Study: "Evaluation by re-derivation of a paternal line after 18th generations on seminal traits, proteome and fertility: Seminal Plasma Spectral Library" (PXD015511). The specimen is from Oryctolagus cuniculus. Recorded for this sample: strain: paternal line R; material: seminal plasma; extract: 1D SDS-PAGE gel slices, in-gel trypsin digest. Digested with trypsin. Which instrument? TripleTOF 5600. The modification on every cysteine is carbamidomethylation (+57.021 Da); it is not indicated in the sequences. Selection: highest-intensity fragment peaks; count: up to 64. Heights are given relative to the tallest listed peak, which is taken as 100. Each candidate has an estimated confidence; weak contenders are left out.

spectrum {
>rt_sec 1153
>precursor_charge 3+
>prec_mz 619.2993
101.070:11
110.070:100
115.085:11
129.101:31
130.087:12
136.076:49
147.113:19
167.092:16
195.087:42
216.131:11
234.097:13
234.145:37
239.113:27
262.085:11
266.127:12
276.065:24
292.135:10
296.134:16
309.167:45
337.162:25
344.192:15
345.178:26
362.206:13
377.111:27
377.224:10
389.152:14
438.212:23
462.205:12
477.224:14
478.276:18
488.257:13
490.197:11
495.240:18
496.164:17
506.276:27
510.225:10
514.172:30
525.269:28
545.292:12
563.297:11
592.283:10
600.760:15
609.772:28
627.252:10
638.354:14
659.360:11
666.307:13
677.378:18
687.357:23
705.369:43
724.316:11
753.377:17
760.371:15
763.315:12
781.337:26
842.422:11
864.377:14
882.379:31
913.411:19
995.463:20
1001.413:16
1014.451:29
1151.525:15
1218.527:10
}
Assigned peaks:
101.070,imm. Q
110.070,imm. H
115.085,a2
129.101,y1-H2O
130.087,y1-NH3
136.076,imm. Y
147.113,y1
167.092,internal GH-CO
195.087,internal GH
216.131,y2-H2O
234.145,y2
239.113,b6-H2O²⁺
262.085,internal TC
266.127,internal AGH
276.065,internal CD
296.134,internal GHT
309.167,a4
337.162,b4
344.192,y3-H2O
345.178,y3-NH3
362.206,y3
377.111,internal TCD
389.152,internal CDI
438.212,b5
477.224,b6-H2O
490.197,internal TCDI
495.240,b6
514.172,internal HTCD
525.269,y4
592.283,b7
600.760,b12-H2O²⁺
609.772,b12²⁺
638.354,y5
666.307,b13²⁺
677.378,a8
687.357,b8-H2O
705.369,b8
753.377,y6
760.371,y13²⁺
842.422,b9
913.411,y7
1014.451,y8
1151.525,y9
1218.527,b12
Best match: AAGHTGPLHTCDIYQSK
Confidence in the match: 99%
Modifications: only the fixed ones | Explained intensity: 77% | Backbone bonds with an ion: 13 of 16 | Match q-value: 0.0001 | Protein's organism: Oryctolagus cuniculus | Precursor neutral mass: 1854.876 Da